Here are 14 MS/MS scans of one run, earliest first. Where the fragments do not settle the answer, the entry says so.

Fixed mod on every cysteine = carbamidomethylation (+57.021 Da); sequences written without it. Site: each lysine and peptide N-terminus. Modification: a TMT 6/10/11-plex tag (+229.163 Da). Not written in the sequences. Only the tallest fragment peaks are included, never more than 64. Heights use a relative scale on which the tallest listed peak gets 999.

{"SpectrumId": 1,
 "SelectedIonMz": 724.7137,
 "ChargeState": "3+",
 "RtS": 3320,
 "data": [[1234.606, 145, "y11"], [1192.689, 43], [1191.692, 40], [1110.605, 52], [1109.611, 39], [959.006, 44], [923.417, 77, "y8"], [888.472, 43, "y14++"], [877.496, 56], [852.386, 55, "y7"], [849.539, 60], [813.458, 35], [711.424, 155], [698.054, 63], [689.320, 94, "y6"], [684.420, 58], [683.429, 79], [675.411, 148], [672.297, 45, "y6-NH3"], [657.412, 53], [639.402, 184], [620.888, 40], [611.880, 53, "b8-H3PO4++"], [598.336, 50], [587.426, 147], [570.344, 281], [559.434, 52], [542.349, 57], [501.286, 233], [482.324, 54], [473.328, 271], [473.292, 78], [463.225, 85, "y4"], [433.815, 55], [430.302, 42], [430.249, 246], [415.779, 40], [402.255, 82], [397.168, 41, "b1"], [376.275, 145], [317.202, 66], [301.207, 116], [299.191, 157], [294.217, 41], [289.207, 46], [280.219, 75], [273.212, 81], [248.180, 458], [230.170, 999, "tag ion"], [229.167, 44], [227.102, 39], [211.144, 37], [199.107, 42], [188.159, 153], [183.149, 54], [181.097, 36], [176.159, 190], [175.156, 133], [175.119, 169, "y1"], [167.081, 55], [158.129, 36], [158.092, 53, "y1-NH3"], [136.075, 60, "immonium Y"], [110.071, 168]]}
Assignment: S[+79.9663]PSKPTLAYPESNSR [80%]

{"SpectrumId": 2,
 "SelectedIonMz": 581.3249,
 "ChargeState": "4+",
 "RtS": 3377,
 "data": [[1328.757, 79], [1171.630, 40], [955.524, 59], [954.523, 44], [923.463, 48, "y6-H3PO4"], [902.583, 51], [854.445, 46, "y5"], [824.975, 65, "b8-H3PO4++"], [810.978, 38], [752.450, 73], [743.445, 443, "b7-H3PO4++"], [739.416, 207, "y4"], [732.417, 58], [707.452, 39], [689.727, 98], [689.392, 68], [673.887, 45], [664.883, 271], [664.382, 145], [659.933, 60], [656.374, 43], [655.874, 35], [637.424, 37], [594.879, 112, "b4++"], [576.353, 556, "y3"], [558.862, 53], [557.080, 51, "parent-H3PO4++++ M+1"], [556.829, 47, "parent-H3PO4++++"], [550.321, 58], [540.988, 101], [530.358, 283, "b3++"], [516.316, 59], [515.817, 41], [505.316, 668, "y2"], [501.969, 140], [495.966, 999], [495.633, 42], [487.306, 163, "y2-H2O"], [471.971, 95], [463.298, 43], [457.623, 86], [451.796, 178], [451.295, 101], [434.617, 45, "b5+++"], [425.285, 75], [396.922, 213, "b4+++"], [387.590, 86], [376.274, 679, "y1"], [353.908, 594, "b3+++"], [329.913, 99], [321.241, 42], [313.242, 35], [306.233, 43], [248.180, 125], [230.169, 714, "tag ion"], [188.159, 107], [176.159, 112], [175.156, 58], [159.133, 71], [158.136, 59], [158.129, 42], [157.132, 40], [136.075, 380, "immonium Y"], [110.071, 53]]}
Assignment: KKDELS[+79.9663]DYAEK [99%]
Calculated monoisotopic mass: 2321.2691 Da | Error: +0.6 ppm | Matched intensity: 55%

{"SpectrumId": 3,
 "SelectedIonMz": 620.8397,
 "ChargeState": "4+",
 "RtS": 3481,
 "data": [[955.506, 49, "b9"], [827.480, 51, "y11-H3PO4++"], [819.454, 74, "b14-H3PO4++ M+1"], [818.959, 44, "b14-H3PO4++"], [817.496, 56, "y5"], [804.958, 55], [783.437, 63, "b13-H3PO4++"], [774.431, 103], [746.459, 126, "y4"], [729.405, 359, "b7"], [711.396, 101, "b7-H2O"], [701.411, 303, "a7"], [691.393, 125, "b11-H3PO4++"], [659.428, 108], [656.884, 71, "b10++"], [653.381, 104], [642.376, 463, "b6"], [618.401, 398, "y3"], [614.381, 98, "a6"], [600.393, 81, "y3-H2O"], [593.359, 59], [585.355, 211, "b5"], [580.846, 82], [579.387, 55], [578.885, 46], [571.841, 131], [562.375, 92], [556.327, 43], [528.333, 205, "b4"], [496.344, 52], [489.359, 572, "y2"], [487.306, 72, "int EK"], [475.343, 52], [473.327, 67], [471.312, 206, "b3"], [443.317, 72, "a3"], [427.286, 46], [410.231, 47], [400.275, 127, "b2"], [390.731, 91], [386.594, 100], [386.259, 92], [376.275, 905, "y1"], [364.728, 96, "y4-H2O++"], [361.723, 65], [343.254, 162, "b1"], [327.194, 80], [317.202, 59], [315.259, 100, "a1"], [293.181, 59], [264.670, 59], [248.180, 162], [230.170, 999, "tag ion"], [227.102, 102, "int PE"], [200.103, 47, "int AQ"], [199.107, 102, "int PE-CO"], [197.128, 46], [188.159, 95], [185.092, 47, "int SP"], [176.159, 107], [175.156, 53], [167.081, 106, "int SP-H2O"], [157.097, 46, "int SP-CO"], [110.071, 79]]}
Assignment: LGAGGGSPEKS[+79.9663]PSAQELK [90%]; LGAGGGSPEKSPS[+79.9663]AQELK [5%]
The fragments leave the site open.
Calculated monoisotopic mass: 2479.3292 Da | Error: +0.2 ppm | Matched intensity: 74%

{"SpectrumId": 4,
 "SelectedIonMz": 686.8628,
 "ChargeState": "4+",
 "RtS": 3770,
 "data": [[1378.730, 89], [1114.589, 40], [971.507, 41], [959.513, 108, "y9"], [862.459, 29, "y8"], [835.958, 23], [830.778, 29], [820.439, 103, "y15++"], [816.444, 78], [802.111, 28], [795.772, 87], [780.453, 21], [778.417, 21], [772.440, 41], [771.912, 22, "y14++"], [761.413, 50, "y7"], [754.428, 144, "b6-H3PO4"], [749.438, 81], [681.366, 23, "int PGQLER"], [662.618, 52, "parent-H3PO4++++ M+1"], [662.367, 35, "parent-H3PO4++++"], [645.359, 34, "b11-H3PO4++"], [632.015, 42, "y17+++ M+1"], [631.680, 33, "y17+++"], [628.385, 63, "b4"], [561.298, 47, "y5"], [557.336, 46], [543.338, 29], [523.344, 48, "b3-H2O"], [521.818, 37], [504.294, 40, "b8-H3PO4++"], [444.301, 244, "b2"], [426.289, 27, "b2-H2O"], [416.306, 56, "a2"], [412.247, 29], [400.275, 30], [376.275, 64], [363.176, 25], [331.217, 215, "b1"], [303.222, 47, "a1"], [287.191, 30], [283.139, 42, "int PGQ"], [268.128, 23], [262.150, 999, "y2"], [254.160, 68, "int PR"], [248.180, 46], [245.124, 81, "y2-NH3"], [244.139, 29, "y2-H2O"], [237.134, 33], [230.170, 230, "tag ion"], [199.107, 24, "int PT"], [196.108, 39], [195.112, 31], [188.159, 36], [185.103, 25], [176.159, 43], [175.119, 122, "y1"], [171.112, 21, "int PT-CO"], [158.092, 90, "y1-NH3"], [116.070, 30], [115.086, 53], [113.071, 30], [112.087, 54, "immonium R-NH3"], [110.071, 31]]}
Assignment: TLPSGS[+79.9663]PRPGQLERPTSLALDSR [98%]
Calculated monoisotopic mass: 2743.4221 Da | Error: -0.0 ppm | Matched intensity: 71%

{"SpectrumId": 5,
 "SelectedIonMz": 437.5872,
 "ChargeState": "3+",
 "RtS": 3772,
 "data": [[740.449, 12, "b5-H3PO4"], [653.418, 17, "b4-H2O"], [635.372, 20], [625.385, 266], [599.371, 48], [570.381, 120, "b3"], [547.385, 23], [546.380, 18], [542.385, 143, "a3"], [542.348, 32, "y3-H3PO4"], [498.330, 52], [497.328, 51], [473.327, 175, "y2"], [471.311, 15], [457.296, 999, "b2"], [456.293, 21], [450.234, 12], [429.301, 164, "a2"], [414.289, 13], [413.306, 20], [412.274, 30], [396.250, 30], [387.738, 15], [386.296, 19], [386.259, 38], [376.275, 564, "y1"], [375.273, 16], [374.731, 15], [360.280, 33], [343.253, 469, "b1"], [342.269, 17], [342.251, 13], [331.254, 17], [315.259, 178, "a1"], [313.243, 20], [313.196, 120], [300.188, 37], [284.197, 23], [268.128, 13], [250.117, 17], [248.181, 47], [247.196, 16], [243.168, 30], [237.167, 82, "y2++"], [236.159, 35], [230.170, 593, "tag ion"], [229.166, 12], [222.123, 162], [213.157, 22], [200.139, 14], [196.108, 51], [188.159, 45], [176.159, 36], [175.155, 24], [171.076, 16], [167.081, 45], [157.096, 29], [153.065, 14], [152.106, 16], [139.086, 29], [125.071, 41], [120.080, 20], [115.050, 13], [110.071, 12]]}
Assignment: LNLTS[+79.9663]PK [75%]; LNLT[+79.9663]SPK [20%]
The fragments leave the site open.

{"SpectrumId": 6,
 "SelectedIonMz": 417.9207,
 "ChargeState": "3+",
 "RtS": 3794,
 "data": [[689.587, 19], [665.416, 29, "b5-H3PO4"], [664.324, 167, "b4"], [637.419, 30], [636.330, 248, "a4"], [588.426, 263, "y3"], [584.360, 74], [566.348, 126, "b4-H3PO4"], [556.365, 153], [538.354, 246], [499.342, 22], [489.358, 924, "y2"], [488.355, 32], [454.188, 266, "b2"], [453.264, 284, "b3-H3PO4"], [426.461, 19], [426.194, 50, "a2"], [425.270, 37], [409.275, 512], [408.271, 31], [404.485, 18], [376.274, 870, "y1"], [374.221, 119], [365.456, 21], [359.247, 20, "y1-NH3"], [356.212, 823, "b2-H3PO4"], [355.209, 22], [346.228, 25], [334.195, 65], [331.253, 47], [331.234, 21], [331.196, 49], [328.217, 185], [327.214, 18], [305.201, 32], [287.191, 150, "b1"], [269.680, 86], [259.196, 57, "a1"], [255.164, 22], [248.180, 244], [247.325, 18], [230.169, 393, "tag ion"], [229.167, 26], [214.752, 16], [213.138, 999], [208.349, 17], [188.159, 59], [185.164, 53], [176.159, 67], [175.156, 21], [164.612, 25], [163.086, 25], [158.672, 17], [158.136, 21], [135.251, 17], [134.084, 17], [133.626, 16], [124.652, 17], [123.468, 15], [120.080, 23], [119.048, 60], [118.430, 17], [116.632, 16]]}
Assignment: GS[+79.9663]PLVLK [99%]
Calculated monoisotopic mass: 1250.7405 Da | Error: -0.2 ppm | Matched intensity: 56% | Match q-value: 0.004

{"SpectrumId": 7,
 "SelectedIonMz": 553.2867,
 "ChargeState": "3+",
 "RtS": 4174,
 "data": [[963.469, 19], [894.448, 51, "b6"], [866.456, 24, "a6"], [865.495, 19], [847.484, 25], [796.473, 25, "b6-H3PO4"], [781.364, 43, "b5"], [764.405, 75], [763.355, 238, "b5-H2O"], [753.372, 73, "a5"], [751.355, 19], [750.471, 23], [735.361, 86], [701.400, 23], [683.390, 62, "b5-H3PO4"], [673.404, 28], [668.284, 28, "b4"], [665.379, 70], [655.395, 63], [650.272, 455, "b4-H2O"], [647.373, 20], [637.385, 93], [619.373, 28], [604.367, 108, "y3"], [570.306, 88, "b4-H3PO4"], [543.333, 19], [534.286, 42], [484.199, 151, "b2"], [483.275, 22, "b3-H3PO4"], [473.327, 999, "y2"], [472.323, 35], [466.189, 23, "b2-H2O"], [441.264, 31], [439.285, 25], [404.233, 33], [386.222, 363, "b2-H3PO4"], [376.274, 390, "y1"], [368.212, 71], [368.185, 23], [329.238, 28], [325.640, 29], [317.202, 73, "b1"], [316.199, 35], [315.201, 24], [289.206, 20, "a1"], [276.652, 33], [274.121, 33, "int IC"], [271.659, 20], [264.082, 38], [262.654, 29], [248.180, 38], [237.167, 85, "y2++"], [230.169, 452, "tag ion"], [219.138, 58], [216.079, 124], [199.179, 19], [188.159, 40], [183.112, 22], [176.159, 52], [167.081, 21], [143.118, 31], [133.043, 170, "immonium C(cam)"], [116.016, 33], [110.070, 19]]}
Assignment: SS[+79.9663]PSIICMPK [99%]
Calculated monoisotopic mass: 1656.8386 Da | Error: -0.2 ppm | Matched intensity: 72%

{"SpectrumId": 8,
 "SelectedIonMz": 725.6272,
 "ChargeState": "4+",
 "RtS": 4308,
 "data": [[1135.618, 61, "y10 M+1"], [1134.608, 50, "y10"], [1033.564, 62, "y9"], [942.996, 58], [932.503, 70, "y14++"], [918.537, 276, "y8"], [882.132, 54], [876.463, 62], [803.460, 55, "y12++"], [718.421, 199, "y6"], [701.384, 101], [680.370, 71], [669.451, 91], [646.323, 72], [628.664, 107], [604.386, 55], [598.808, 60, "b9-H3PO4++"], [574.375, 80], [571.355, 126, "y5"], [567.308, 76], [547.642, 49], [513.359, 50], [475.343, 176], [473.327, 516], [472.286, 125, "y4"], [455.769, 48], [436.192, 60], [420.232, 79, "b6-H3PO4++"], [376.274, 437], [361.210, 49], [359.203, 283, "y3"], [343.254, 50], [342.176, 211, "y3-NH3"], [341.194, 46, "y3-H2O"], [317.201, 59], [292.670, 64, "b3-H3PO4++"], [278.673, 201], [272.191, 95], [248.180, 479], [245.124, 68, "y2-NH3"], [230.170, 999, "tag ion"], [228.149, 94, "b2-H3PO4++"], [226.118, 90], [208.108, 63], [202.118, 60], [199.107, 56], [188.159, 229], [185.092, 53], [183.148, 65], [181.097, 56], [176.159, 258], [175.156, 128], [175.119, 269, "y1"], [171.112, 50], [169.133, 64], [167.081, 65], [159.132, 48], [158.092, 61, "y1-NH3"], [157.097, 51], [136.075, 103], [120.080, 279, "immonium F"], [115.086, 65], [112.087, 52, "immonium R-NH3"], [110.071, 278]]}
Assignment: S[+79.9663]REPTGVEENKTDSLFVLPSR [80%]; SREPT[+79.9663]GVEENKTDSLFVLPSR [20%]
The fragments leave the site open.

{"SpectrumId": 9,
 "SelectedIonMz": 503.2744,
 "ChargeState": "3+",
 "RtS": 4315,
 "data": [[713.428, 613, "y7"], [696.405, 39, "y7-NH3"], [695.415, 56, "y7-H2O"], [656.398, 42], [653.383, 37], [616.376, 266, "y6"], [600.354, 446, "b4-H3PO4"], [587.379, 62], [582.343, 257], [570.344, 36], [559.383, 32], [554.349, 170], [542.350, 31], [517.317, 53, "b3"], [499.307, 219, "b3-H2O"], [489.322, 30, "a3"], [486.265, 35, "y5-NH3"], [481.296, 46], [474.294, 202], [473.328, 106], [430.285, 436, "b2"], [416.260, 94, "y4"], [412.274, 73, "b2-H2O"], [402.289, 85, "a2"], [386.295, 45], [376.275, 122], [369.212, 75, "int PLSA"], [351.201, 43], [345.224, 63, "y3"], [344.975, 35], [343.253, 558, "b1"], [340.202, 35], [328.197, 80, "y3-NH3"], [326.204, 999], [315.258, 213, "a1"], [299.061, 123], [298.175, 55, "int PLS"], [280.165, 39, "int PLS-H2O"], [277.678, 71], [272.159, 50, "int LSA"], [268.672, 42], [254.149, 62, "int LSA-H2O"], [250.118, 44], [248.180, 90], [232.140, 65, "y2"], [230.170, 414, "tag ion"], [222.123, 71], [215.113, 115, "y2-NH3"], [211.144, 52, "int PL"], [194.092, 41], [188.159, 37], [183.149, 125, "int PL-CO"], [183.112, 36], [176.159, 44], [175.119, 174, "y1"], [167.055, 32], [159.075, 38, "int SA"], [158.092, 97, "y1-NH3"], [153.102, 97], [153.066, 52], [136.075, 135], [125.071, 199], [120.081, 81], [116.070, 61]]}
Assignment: LSST[+79.9663]PPLSALGR [98%]
Calculated monoisotopic mass: 1506.8010 Da | Error: +0.2 ppm | Matched intensity: 57% | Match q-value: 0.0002

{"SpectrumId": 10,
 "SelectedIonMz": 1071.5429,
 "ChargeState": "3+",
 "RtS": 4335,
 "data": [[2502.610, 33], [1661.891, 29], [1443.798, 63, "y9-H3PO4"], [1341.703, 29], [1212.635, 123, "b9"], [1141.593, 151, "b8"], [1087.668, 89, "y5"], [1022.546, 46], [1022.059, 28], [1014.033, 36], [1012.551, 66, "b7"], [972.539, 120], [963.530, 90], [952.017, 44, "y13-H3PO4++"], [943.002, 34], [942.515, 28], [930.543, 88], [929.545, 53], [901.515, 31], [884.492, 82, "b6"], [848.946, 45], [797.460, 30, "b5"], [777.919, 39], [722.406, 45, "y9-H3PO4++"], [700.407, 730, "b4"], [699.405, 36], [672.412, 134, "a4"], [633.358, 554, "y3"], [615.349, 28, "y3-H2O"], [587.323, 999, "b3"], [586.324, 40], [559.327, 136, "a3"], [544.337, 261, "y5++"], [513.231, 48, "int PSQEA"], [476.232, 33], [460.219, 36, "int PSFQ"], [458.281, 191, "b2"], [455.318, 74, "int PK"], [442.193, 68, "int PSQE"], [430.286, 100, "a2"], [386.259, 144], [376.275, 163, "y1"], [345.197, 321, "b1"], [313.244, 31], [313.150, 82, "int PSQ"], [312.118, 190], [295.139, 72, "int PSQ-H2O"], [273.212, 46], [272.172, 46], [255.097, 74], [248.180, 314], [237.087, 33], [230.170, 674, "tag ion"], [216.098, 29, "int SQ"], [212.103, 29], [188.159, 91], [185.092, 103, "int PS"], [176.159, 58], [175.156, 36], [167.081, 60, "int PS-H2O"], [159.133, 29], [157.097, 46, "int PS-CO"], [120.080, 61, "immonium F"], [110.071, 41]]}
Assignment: DLELPSQEAPSFQGTES[+79.9663]PKPCK [80%]; DLELPSQEAPSFQGT[+79.9663]ESPKPCK [20%]
The fragments leave the site open.

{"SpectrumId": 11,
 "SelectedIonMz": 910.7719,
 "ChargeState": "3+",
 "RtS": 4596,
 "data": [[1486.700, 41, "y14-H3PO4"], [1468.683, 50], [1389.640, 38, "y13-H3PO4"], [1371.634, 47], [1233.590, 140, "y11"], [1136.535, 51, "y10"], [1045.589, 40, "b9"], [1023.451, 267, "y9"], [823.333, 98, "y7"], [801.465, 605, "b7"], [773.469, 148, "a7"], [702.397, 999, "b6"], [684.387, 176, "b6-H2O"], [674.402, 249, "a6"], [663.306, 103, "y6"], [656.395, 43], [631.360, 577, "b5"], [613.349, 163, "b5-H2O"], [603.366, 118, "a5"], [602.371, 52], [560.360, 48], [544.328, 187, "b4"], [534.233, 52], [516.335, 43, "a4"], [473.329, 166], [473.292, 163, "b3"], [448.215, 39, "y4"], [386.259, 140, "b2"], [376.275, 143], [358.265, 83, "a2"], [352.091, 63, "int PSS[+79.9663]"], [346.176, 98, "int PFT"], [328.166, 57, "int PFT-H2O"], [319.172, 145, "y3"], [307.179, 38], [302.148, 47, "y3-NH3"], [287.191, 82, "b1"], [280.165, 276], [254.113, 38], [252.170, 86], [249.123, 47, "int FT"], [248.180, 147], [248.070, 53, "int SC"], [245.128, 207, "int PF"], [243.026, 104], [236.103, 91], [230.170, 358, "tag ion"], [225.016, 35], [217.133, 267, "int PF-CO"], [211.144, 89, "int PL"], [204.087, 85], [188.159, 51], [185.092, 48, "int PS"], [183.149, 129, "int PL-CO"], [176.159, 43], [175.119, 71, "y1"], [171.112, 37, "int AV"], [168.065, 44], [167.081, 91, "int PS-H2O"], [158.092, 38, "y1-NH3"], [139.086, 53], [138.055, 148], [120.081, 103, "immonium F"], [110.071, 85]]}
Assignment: GVSASAVPFTPSS[+79.9663]PLLSCSQEGSR [80%]; GVSASAVPFTPS[+79.9663]SPLLSCSQEGSR [15%]
The fragments leave the site open.

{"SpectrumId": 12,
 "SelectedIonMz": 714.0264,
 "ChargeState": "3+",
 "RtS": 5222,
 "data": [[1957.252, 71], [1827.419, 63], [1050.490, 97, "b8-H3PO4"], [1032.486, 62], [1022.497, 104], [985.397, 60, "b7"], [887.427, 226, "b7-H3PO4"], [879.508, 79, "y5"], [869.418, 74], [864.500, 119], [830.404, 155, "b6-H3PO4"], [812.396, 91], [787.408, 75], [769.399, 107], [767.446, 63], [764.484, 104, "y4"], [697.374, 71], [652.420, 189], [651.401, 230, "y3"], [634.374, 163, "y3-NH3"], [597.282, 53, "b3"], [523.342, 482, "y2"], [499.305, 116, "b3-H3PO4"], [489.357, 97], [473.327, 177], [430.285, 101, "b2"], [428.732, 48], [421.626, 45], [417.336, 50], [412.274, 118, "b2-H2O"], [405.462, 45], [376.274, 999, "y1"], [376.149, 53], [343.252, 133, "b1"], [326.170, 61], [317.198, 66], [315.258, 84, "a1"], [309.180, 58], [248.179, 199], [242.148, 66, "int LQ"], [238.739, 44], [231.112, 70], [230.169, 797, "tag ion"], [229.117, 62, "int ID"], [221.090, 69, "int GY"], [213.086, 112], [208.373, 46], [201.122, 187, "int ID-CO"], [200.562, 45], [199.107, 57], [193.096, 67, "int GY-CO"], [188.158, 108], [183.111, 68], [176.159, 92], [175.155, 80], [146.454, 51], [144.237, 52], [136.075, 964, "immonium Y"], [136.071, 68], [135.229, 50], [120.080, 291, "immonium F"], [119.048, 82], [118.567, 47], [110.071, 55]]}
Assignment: LSS[+79.9663]TDDGYIDLQFK [85%]; LS[+79.9663]STDDGYIDLQFK [10%]; LSST[+79.9663]DDGYIDLQFK [5%]
The fragments leave the site open.
Calculated monoisotopic mass: 2139.0543 Da | Error: +1.5 ppm | Matched intensity: 65% | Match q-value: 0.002

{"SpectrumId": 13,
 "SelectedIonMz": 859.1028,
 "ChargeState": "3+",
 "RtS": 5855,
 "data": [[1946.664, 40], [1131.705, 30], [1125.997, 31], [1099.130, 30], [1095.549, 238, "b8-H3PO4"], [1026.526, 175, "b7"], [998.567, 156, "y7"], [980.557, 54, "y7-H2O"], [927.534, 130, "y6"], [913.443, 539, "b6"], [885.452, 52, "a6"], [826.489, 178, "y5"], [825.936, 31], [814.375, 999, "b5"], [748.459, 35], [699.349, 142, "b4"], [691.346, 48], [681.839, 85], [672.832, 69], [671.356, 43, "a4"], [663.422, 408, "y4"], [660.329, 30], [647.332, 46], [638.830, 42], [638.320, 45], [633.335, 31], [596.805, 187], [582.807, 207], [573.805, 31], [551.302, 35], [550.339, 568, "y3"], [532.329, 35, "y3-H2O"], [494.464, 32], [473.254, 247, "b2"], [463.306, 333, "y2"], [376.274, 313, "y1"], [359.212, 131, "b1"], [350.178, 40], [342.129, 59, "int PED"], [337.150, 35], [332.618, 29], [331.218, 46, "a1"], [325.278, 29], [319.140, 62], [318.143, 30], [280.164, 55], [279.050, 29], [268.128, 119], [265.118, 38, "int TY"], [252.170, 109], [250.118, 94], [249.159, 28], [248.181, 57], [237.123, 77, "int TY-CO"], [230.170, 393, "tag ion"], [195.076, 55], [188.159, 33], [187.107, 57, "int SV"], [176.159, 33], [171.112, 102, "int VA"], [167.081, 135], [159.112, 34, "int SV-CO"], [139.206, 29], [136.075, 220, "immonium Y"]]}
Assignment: ENPEDVLS[+79.9663]PTSVATYLSSK [95%]
Calculated monoisotopic mass: 2574.2872 Da | Error: -0.2 ppm | Matched intensity: 73% | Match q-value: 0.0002

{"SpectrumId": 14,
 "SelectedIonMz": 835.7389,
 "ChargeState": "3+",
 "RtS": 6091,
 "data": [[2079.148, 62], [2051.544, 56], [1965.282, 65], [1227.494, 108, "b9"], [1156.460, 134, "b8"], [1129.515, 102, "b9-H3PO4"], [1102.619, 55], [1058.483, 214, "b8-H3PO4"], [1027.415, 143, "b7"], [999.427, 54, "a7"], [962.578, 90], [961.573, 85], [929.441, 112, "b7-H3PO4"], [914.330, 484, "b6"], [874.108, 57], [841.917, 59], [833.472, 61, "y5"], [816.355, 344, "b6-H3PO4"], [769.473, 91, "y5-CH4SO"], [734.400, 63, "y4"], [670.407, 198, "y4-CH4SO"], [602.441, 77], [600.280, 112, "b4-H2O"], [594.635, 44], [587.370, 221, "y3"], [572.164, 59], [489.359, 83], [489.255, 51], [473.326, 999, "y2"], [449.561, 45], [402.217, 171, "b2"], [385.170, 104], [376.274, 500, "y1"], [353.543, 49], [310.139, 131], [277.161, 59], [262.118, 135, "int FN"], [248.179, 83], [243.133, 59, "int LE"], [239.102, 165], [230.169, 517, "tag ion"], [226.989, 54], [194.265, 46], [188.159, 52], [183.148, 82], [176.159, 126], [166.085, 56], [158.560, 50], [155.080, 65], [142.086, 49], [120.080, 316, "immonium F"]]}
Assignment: GDSET[+79.9663]DLEALFNAVM[+15.9949]NPK [80%]; GDS[+79.9663]ETDLEALFNAVM[+15.9949]NPK [15%]
The fragments leave the site open.

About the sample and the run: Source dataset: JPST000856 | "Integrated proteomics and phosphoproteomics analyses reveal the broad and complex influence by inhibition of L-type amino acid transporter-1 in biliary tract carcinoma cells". The sample comes from Homo sapiens. Conditions of this sample: strain: KKU-213; material: biliary tract cancer cells; extract: IMAC phosphopeptide enrichment. Protease for the digest: trypsin. The instrument in this experiment was Q Exactive.